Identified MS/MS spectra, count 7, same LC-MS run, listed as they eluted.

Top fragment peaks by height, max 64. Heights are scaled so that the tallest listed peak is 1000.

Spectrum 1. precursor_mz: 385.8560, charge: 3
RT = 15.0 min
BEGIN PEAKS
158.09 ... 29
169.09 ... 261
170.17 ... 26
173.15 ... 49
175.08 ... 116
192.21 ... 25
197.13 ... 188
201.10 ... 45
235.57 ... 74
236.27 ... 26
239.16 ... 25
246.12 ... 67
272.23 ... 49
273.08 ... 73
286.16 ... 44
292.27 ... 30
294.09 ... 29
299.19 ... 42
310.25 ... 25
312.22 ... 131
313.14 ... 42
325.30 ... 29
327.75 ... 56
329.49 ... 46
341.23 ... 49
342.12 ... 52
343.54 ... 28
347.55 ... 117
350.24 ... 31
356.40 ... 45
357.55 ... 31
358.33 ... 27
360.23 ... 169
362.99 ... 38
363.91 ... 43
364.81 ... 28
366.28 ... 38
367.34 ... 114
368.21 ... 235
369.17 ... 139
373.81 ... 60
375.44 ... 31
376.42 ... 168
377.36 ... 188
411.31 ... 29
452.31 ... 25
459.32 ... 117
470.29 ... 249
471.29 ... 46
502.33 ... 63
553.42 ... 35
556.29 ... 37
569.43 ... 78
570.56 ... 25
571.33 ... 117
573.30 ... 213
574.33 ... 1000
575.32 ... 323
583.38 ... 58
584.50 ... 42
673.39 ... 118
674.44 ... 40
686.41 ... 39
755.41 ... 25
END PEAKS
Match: DRDDAISHAR
Confidence in the match: 0.98
Formula: C45H74N18O18 | Explained intensity: 20% | Residues the ladder does not order: S7-H8
Assigned peaks:
BEGIN PEAKS
158.09 ... 29 ?
169.09 ... 261 ?
170.17 ... 26 ?
173.15 ... 49 ?
175.08 ... 116 y1
192.21 ... 25 ?
197.13 ... 188 ?
201.10 ... 45 ?
235.57 ... 74 ?
236.27 ... 26 ?
239.16 ... 25 ?
246.12 ... 67 y2
272.23 ... 49 b2
273.08 ... 73 ?
286.16 ... 44 ?
292.27 ... 30 ?
294.09 ... 29 ?
299.19 ... 42 ?
310.25 ... 25 ?
312.22 ... 131 ?
313.14 ... 42 ?
325.30 ... 29 ?
327.75 ... 56 ?
329.49 ... 46 ?
341.23 ... 49 ?
342.12 ... 52 ?
343.54 ... 28 ?
347.55 ... 117 y9+++
350.24 ... 31 ?
356.40 ... 45 ?
357.55 ... 31 ?
358.33 ... 27 ?
360.23 ... 169 ?
362.99 ... 38 ?
363.91 ... 43 ?
364.81 ... 28 ?
366.28 ... 38 ?
367.34 ... 114 ?
368.21 ... 235 ?
369.17 ... 139 ?
373.81 ... 60 ?
375.44 ... 31 ?
376.42 ... 168 y7-H2O++
377.36 ... 188 ?
411.31 ... 29 ?
452.31 ... 25 ?
459.32 ... 117 ?
470.29 ... 249 y4
471.29 ... 46 y4 isotope
502.33 ... 63 b4
553.42 ... 35 ?
556.29 ... 37 ?
569.43 ... 78 ?
570.56 ... 25 ?
571.33 ... 117 ?
573.30 ... 213 b5
574.33 ... 1000 ?
575.32 ... 323 ?
583.38 ... 58 y5
584.50 ... 42 ?
673.39 ... 118 ?
674.44 ... 40 ?
686.41 ... 39 b6
755.41 ... 25 ?
END PEAKS

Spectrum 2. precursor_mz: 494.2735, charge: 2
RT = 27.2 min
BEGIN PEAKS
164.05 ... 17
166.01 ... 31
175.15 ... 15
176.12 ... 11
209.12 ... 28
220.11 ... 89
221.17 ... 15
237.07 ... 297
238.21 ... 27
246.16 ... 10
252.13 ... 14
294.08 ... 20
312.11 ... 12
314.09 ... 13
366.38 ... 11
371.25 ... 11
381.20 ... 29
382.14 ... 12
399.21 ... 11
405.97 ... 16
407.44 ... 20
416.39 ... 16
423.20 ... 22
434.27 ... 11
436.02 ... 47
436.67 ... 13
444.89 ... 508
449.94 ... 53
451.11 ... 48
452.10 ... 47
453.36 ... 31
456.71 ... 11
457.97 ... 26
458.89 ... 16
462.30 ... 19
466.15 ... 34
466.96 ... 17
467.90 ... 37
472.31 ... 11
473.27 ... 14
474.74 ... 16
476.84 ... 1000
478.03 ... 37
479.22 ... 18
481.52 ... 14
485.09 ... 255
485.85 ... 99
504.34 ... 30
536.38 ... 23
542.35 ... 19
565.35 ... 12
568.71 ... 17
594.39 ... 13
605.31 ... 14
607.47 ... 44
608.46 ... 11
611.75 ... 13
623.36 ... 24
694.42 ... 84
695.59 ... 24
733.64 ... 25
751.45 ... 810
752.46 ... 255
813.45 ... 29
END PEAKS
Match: VHGSALFTR
Confidence in the match: 0.98
Formula: C44H70N14O12 | Explained intensity: 55% | Residues the ladder does not order: F7-T8
Assigned peaks:
BEGIN PEAKS
164.05 ... 17 ?
166.01 ... 31 ?
175.15 ... 15 ?
176.12 ... 11 ?
209.12 ... 28 a2
220.11 ... 89 b2-NH3
221.17 ... 15 ?
237.07 ... 297 b2
238.21 ... 27 ?
246.16 ... 10 ?
252.13 ... 14 ?
294.08 ... 20 ?
312.11 ... 12 ?
314.09 ... 13 ?
366.38 ... 11 ?
371.25 ... 11 ?
381.20 ... 29 b4
382.14 ... 12 ?
399.21 ... 11 ?
405.97 ... 16 ?
407.44 ... 20 ?
416.39 ... 16 ?
423.20 ... 22 y3
434.27 ... 11 ?
436.02 ... 47 ?
436.67 ... 13 ?
444.89 ... 508 y8++
449.94 ... 53 ?
451.11 ... 48 ?
452.10 ... 47 ?
453.36 ... 31 ?
456.71 ... 11 ?
457.97 ... 26 ?
458.89 ... 16 ?
462.30 ... 19 ?
466.15 ... 34 ?
466.96 ... 17 ?
467.90 ... 37 ?
472.31 ... 11 ?
473.27 ... 14 ?
474.74 ... 16 ?
476.84 ... 1000 ?
478.03 ... 37 ?
479.22 ... 18 ?
481.52 ... 14 ?
485.09 ... 255 prec-H2O++
485.85 ... 99 ?
504.34 ... 30 ?
536.38 ... 23 y4
542.35 ... 19 ?
565.35 ... 12 ?
568.71 ... 17 ?
594.39 ... 13 ?
605.31 ... 14 ?
607.47 ... 44 y5
608.46 ... 11 y5 isotope
611.75 ... 13 ?
623.36 ... 24 ?
694.42 ... 84 y6
695.59 ... 24 y6 isotope
733.64 ... 25 ?
751.45 ... 810 y7
752.46 ... 255 y7 isotope
813.45 ... 29 b8
END PEAKS

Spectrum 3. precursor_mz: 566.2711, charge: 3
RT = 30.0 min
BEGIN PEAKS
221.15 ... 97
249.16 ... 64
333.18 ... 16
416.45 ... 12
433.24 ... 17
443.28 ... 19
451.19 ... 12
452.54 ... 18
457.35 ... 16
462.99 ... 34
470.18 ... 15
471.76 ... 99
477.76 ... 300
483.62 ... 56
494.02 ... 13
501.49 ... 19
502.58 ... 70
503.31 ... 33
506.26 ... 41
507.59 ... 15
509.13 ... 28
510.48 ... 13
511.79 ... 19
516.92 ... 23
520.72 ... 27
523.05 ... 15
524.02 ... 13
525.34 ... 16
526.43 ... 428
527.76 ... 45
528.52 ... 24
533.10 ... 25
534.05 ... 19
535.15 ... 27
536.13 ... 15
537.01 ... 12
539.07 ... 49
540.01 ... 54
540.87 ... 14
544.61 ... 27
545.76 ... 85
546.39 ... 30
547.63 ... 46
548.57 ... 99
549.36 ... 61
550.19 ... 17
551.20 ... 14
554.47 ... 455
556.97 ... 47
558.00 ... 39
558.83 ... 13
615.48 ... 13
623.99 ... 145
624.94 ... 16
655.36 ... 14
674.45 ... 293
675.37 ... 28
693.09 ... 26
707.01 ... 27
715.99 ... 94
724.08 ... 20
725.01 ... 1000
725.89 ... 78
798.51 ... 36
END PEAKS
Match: TFTTLETM[+15.9949]TNAHSAR
Confidence in the match: 0.99
Formula: C70H113N21O26S | Explained intensity: 38% | Source protein: Glucose-6-phosphate isomerase (pgi, A0A4Q0SZV3) | Residues: 211-225 | Residues the ladder does not order: L5-R15
Assigned peaks:
BEGIN PEAKS
221.15 ... 97 a2
249.16 ... 64 b2
333.18 ... 16 ?
416.45 ... 12 ?
433.24 ... 17 ?
443.28 ... 19 ?
451.19 ... 12 ?
452.54 ... 18 ?
457.35 ... 16 ?
462.99 ... 34 ?
470.18 ... 15 ?
471.76 ... 99 ?
477.76 ... 300 y13-H2O+++
483.62 ... 56 ?
494.02 ... 13 ?
501.49 ... 19 ?
502.58 ... 70 ?
503.31 ... 33 ?
506.26 ... 41 ?
507.59 ... 15 ?
509.13 ... 28 ?
510.48 ... 13 ?
511.79 ... 19 ?
516.92 ... 23 ?
520.72 ... 27 ?
523.05 ... 15 ?
524.02 ... 13 ?
525.34 ... 16 ?
526.43 ... 428 ?
527.76 ... 45 ?
528.52 ... 24 ?
533.10 ... 25 ?
534.05 ... 19 ?
535.15 ... 27 ?
536.13 ... 15 ?
537.01 ... 12 ?
539.07 ... 49 ?
540.01 ... 54 ?
540.87 ... 14 ?
544.61 ... 27 ?
545.76 ... 85 ?
546.39 ... 30 ?
547.63 ... 46 ?
548.57 ... 99 ?
549.36 ... 61 ?
550.19 ... 17 ?
551.20 ... 14 ?
554.47 ... 455 ?
556.97 ... 47 ?
558.00 ... 39 ?
558.83 ... 13 ?
615.48 ... 13 ?
623.99 ... 145 y11++
624.94 ... 16 ?
655.36 ... 14 ?
674.45 ... 293 ?
675.37 ... 28 ?
693.09 ... 26 ?
707.01 ... 27 ?
715.99 ... 94 y13-H2O++
724.08 ... 20 ?
725.01 ... 1000 y13++
725.89 ... 78 ?
798.51 ... 36 y14++
END PEAKS

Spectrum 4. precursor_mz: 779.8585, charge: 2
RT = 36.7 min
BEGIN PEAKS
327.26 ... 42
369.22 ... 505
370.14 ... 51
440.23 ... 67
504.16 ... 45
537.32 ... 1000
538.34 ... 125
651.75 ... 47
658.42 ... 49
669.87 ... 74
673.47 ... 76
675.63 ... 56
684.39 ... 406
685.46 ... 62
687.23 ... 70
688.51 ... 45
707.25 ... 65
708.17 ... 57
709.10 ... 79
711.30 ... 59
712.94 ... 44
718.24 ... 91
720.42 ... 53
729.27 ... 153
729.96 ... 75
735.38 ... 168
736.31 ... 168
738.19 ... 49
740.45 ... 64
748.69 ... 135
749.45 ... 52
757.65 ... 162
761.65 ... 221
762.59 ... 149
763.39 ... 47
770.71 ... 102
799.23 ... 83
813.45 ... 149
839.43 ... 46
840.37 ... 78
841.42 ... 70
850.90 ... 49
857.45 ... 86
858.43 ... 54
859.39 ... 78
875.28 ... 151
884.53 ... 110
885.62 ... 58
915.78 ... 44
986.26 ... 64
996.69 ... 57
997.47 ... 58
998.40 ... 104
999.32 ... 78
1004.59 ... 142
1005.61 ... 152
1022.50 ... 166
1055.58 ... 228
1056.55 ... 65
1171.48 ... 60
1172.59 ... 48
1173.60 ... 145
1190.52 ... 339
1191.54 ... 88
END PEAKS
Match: TTDADGNAEFPAPPR
Confidence in the match: 0.99
Formula: C66H99N19O25 | Explained intensity: 54% | Source protein: Alpha-amylase (HDF16_004509, A0A7W8E706) | Residues: 427-441 | Residues the ladder does not order: T1-D5, P13-R15
Assigned peaks:
BEGIN PEAKS
327.26 ... 42 ?
369.22 ... 505 y3
370.14 ... 51 y3 isotope
440.23 ... 67 y4
504.16 ... 45 b5
537.32 ... 1000 y5
538.34 ... 125 y5 isotope
651.75 ... 47 ?
658.42 ... 49 ?
669.87 ... 74 ?
673.47 ... 76 ?
675.63 ... 56 ?
684.39 ... 406 y6
685.46 ... 62 y6 isotope
687.23 ... 70 ?
688.51 ... 45 ?
707.25 ... 65 ?
708.17 ... 57 ?
709.10 ... 79 ?
711.30 ... 59 ?
712.94 ... 44 ?
718.24 ... 91 ?
720.42 ... 53 ?
729.27 ... 153 b8-NH3 or y14++
729.96 ... 75 ?
735.38 ... 168 ?
736.31 ... 168 ?
738.19 ... 49 ?
740.45 ... 64 ?
748.69 ... 135 ?
749.45 ... 52 ?
757.65 ... 162 ?
761.65 ... 221 ?
762.59 ... 149 ?
763.39 ... 47 ?
770.71 ... 102 prec-H2O++
799.23 ... 83 ?
813.45 ... 149 y7
839.43 ... 46 ?
840.37 ... 78 ?
841.42 ... 70 ?
850.90 ... 49 ?
857.45 ... 86 ?
858.43 ... 54 ?
859.39 ... 78 ?
875.28 ... 151 b9
884.53 ... 110 y8
885.62 ... 58 y8 isotope
915.78 ... 44 ?
986.26 ... 64 ?
996.69 ... 57 ?
997.47 ... 58 ?
998.40 ... 104 y9
999.32 ... 78 y9 isotope
1004.59 ... 142 ?
1005.61 ... 152 ?
1022.50 ... 166 b10
1055.58 ... 228 y10
1056.55 ... 65 y10 isotope
1171.48 ... 60 ?
1172.59 ... 48 ?
1173.60 ... 145 ?
1190.52 ... 339 b12
1191.54 ... 88 b12 isotope
END PEAKS

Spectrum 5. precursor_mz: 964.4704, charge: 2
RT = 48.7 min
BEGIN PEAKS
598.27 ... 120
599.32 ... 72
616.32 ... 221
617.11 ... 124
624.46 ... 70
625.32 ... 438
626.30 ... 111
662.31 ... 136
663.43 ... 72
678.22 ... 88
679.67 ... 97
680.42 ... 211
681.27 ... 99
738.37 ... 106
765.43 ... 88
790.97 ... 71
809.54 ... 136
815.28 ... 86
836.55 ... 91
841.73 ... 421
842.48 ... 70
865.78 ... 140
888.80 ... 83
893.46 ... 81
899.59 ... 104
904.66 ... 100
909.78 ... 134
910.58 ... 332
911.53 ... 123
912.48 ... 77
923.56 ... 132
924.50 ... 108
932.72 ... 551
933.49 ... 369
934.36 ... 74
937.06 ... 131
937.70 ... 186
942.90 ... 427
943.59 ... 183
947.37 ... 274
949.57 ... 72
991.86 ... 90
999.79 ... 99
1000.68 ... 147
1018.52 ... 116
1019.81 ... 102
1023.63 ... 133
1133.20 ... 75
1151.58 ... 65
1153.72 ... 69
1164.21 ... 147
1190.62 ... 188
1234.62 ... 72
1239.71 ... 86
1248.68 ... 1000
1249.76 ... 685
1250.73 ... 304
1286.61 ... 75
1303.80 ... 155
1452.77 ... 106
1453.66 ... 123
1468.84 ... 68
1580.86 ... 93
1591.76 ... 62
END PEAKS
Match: M[+15.9949]VTGAGM[+15.9949]PQITAISEAYR
Confidence in the match: 0.99
Formula: C81H134N22O28S2 | Explained intensity: 46% | Residues the ladder does not order: M1-V2, G4-A5, G6-M7, S14-R18
Assigned peaks:
BEGIN PEAKS
598.27 ... 120 ?
599.32 ... 72 ?
616.32 ... 221 ?
617.11 ... 124 ?
624.46 ... 70 ?
625.32 ... 438 y5
626.30 ... 111 y5 isotope
662.31 ... 136 b7-H2O
663.43 ... 72 b7-H2O isotope
678.22 ... 88 ?
679.67 ... 97 ?
680.42 ... 211 b7
681.27 ... 99 b7 isotope
738.37 ... 106 y6
765.43 ... 88 ?
790.97 ... 71 y15++
809.54 ... 136 y7
815.28 ... 86 ?
836.55 ... 91 ?
841.73 ... 421 y16++
842.48 ... 70 ?
865.78 ... 140 ?
888.80 ... 83 ?
893.46 ... 81 y8-NH3
899.59 ... 104 ?
904.66 ... 100 ?
909.78 ... 134 ?
910.58 ... 332 y8
911.53 ... 123 y8 isotope
912.48 ... 77 ?
923.56 ... 132 ?
924.50 ... 108 ?
932.72 ... 551 ?
933.49 ... 369 ?
934.36 ... 74 ?
937.06 ... 131 ?
937.70 ... 186 ?
942.90 ... 427 ?
943.59 ... 183 ?
947.37 ... 274 ?
949.57 ... 72 ?
991.86 ... 90 ?
999.79 ... 99 ?
1000.68 ... 147 ?
1018.52 ... 116 b10
1019.81 ... 102 ?
1023.63 ... 133 y9
1133.20 ... 75 ?
1151.58 ... 65 y10
1153.72 ... 69 ?
1164.21 ... 147 ?
1190.62 ... 188 b12
1234.62 ... 72 ?
1239.71 ... 86 ?
1248.68 ... 1000 y11
1249.76 ... 685 y11 isotope
1250.73 ... 304 ?
1286.61 ... 75 b13-NH3
1303.80 ... 155 b13
1452.77 ... 106 y13
1453.66 ... 123 ?
1468.84 ... 68 ?
1580.86 ... 93 y15
1591.76 ... 62 ?
END PEAKS

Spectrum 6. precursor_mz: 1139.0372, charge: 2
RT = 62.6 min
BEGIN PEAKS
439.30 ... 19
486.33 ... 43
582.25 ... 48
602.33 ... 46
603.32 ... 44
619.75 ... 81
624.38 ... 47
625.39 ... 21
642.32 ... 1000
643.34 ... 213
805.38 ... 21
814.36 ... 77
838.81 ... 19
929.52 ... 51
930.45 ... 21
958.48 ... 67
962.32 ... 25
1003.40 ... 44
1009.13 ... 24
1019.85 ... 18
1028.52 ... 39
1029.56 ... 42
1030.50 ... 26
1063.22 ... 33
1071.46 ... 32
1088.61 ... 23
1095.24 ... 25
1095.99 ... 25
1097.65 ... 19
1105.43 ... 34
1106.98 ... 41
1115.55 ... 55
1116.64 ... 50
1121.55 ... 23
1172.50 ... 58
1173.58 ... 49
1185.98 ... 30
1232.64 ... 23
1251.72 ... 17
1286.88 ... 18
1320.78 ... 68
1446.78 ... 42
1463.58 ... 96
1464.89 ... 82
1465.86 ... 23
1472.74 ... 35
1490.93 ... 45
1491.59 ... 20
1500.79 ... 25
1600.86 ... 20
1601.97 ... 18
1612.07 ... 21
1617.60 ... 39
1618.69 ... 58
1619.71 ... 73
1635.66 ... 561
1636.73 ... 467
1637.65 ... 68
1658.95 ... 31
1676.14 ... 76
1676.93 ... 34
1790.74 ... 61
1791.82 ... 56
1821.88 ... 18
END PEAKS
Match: YPIIDGQGNFGSVDGDPPAAMR
Confidence in the match: 0.99
Formula: C99H149N27O33S | Explained intensity: 68% | Source protein: DNA gyrase subunit A (gyrA, A0A7W7ZEH7) | Residues: 138-159 | Residues the ladder does not order: Y1-P2, G6-N9, G15-D16, P17-R22
Assigned peaks:
BEGIN PEAKS
439.30 ... 19 ?
486.33 ... 43 ?
582.25 ... 48 ?
602.33 ... 46 b5
603.32 ... 44 ?
619.75 ... 81 ?
624.38 ... 47 y6-H2O
625.39 ... 21 ?
642.32 ... 1000 y6
643.34 ... 213 y6 isotope
805.38 ... 21 ?
814.36 ... 77 y8
838.81 ... 19 ?
929.52 ... 51 y9
930.45 ... 21 ?
958.48 ... 67 b9
962.32 ... 25 ?
1003.40 ... 44 ?
1009.13 ... 24 y20++
1019.85 ... 18 ?
1028.52 ... 39 y10
1029.56 ... 42 ?
1030.50 ... 26 ?
1063.22 ... 33 ?
1071.46 ... 32 ?
1088.61 ... 23 b10-NH3
1095.24 ... 25 ?
1095.99 ... 25 ?
1097.65 ... 19 ?
1105.43 ... 34 b10
1106.98 ... 41 ?
1115.55 ... 55 y11
1116.64 ... 50 ?
1121.55 ... 23 ?
1172.50 ... 58 y12
1173.58 ... 49 y12 isotope
1185.98 ... 30 ?
1232.64 ... 23 b12-NH3
1251.72 ... 17 ?
1286.88 ... 18 ?
1320.78 ... 68 ?
1446.78 ... 42 b14-NH3
1463.58 ... 96 b14
1464.89 ... 82 ?
1465.86 ... 23 ?
1472.74 ... 35 y15-H2O
1490.93 ... 45 ?
1491.59 ... 20 ?
1500.79 ... 25 ?
1600.86 ... 20 ?
1601.97 ... 18 ?
1612.07 ... 21 ?
1617.60 ... 39 ?
1618.69 ... 58 ?
1619.71 ... 73 ?
1635.66 ... 561 b16
1636.73 ... 467 b16 isotope
1637.65 ... 68 ?
1658.95 ... 31 ?
1676.14 ... 76 ?
1676.93 ... 34 ?
1790.74 ... 61 y18
1791.82 ... 56 y18 isotope
1821.88 ... 18 ?
END PEAKS

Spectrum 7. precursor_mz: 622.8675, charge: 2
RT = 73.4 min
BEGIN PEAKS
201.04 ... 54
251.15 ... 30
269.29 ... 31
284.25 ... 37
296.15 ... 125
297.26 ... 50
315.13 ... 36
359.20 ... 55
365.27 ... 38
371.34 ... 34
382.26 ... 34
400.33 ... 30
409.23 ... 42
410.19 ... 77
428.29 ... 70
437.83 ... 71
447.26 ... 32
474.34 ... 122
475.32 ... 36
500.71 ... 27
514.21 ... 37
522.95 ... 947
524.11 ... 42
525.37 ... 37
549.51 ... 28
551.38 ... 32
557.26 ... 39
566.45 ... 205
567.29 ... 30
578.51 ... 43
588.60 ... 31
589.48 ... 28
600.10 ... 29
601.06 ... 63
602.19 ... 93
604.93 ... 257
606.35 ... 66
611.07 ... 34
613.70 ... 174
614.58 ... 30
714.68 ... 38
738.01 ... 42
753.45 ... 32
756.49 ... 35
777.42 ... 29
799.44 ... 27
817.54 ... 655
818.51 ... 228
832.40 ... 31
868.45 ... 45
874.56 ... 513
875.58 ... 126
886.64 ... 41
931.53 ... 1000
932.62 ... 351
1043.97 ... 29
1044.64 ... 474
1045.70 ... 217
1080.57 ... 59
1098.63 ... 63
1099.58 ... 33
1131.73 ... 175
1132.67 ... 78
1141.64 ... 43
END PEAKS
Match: ISLGGPVFDLVK
Confidence in the match: 0.99
Formula: C59H97N13O16 | Explained intensity: 81% | Source protein: Glutamate--tRNA ligase (gltX, A0A4Q0SW57) | Residues: 329-340 | Residues the ladder does not order: V7-F8, L10-V11
Assigned peaks:
BEGIN PEAKS
201.04 ... 54 ?
251.15 ... 30 ?
269.29 ... 31 ?
284.25 ... 37 ?
296.15 ... 125 b3-H2O
297.26 ... 50 ?
315.13 ... 36 ?
359.20 ... 55 y3
365.27 ... 38 ?
371.34 ... 34 b4
382.26 ... 34 ?
400.33 ... 30 a5
409.23 ... 42 y7++
410.19 ... 77 b5-H2O
428.29 ... 70 b5
437.83 ... 71 y8++
447.26 ... 32 ?
474.34 ... 122 y4
475.32 ... 36 y4 isotope
500.71 ... 27 ?
514.21 ... 37 ?
522.95 ... 947 y10++
524.11 ... 42 ?
525.37 ... 37 b6
549.51 ... 28 ?
551.38 ... 32 ?
557.26 ... 39 ?
566.45 ... 205 y11++
567.29 ... 30 ?
578.51 ... 43 ?
588.60 ... 31 ?
589.48 ... 28 ?
600.10 ... 29 ?
601.06 ... 63 ?
602.19 ... 93 ?
604.93 ... 257 ?
606.35 ... 66 b7-H2O
611.07 ... 34 ?
613.70 ... 174 prec-H2O++
614.58 ... 30 ?
714.68 ... 38 ?
738.01 ... 42 ?
753.45 ... 32 b8-H2O
756.49 ... 35 ?
777.42 ... 29 ?
799.44 ... 27 y7-H2O
817.54 ... 655 y7
818.51 ... 228 y7 isotope
832.40 ... 31 ?
868.45 ... 45 b9-H2O
874.56 ... 513 y8
875.58 ... 126 y8 isotope
886.64 ... 41 b9
931.53 ... 1000 y9
932.62 ... 351 y9 isotope
1043.97 ... 29 ?
1044.64 ... 474 y10
1045.70 ... 217 y10 isotope
1080.57 ... 59 b11-H2O
1098.63 ... 63 b11
1099.58 ... 33 b11 isotope
1131.73 ... 175 y11
1132.67 ... 78 y11 isotope
1141.64 ... 43 ?
END PEAKS

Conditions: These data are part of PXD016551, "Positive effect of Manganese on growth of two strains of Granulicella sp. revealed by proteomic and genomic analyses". The analysed material came from Granulicella sp. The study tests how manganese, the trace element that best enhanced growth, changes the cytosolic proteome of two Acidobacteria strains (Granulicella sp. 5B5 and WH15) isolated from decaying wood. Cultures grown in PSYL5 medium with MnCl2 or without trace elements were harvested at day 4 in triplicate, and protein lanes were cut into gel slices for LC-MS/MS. The digestion used trypsin. The instrument was LTQ Orbitrap Velos, and the fragmentation method was CID. Fragments were measured at unit resolution, so match them within 0.5 m/z.